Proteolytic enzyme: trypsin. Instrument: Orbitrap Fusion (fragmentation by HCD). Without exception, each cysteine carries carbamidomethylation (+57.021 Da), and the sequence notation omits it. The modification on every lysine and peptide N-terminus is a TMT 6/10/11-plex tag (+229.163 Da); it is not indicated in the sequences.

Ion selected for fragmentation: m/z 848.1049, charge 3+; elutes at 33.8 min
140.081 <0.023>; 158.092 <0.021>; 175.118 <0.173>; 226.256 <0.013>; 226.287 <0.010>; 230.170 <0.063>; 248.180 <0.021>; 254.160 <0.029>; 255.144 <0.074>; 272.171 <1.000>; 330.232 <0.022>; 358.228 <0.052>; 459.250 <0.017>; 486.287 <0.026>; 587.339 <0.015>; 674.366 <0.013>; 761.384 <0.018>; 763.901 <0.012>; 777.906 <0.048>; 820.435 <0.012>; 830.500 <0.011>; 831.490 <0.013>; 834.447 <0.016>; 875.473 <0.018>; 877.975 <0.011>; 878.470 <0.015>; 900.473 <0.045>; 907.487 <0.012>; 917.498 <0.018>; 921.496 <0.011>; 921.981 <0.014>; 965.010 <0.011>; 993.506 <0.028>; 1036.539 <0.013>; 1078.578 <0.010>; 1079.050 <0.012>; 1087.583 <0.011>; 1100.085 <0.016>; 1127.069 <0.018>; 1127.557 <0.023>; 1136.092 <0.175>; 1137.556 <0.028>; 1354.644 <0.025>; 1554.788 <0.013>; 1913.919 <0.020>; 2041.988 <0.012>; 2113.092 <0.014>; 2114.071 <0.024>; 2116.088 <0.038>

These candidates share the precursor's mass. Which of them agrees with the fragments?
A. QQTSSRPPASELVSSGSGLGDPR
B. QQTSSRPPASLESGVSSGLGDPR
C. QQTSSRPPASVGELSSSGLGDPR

The answer is C. Matches among the b and y ions: 14 for A, 15 for B and 18 for C.

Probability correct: 99%
Assignments:
* 272.171 = y2
* 1136.092 = b21^2+
* 175.118 = y1
* 255.144 = y2-NH3
* 230.170 = tag ion
* 358.228 = b1
* 777.906 = b13^2+
* 900.473 = b6-NH3
* 254.160 = y2-H2O
* 993.506 = b18^2+
* 486.287 = b2
* 1127.557 = b21-NH3^2+
* 330.232 = a1
* 158.092 = y1-NH3
* 917.498 = b6
* 1127.069 = b21-H2O^2+
* 761.384 = b5
* 459.250 = b6^2+
* 834.447 = b14^2+
* 878.470 = b15^2+ isotope
* 587.339 = b3
* 674.366 = b4
* 1554.788 = b13
* 877.975 = b15^2+
* 965.010 = b17^2+
* 921.496 = b16^2+
* 1078.578 = b20^2+